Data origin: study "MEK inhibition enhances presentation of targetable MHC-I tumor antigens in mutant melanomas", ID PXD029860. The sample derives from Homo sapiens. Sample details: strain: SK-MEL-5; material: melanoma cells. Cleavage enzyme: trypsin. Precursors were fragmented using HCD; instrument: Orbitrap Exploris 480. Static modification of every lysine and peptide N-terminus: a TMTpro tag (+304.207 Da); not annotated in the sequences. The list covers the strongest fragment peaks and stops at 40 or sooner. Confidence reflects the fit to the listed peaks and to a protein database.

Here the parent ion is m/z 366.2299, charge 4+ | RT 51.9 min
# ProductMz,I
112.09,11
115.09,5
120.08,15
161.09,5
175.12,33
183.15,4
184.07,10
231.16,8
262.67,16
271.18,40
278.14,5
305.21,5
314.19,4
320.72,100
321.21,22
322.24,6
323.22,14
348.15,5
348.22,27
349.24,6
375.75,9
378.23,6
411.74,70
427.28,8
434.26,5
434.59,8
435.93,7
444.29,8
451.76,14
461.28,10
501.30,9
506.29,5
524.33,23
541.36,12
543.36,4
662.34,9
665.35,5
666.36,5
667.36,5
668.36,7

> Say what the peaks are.
175.12	y1
541.36	y4
271.18	y4++
320.72	y5++
378.23	y6++
451.76	y7++
501.30	y8++
231.16	b1++
411.74	b4++
461.28	b5++
314.19	y2-NH3
427.28	y3-NH3
524.33	y4-NH3
262.67	y4-NH3++
543.36	b2-NH3
112.09	imm(R-NH3)
120.08	imm(F)
305.21	whole tag

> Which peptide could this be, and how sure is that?
RVFDVPIRR
Certainty: near certain
Other candidates: none found

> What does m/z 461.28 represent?
Identity of m/z 461.28: b5++ - the first 5 residues (RVFDV), charge 2+.

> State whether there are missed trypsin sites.
The sequence shows 2: after R1 and R8.

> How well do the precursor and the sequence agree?
That is an error of +0.3 ppm, since the calculated m/z is 366.2298.